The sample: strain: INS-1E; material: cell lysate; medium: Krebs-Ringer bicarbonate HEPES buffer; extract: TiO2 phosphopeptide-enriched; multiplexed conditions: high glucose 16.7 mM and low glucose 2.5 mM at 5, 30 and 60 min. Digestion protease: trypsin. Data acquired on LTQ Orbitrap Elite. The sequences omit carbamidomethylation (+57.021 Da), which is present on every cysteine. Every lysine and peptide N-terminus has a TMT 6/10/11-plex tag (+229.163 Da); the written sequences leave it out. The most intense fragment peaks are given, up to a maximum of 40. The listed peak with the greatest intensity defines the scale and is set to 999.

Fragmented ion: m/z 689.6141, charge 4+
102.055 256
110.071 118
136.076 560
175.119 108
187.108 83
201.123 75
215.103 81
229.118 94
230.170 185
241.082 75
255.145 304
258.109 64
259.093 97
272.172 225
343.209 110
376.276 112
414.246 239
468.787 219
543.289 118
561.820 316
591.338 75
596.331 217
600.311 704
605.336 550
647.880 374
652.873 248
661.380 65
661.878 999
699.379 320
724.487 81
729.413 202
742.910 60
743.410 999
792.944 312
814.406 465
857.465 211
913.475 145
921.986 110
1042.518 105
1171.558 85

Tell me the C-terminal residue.
Arginine, R.

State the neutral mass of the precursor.
The neutral mass is 2754.427 Da, from (m/z − 1.00728) × 4.

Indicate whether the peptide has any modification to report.
Nope.

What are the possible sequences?
1) KHPDADSLYVEEVDVGEAAPR - 99%

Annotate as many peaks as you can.
E immonium 102.055
H immonium 110.071
Y immonium 136.076
y1 175.119
VD-28 internal 187.108
SL internal 201.123
VD internal 215.103
VE internal 229.118
tag ion 230.170
EE-18 internal 241.082
y2-17 255.145
GEA internal 258.109
EE internal 259.093
y2 272.172
y3 343.209
y4 414.246
b4^2 468.787
y5 543.289
b6^2 561.820
b7-18^2 596.331
y6 600.311
b7^2 605.336
b8-18^2 652.873
b8^2 661.878
y7 699.379
b2 724.487
b9^2 743.410
b10^2 792.944
y8 814.406
b11^2 857.465
y9 913.475
b12^2 921.986
y10 1042.518
y11 1171.558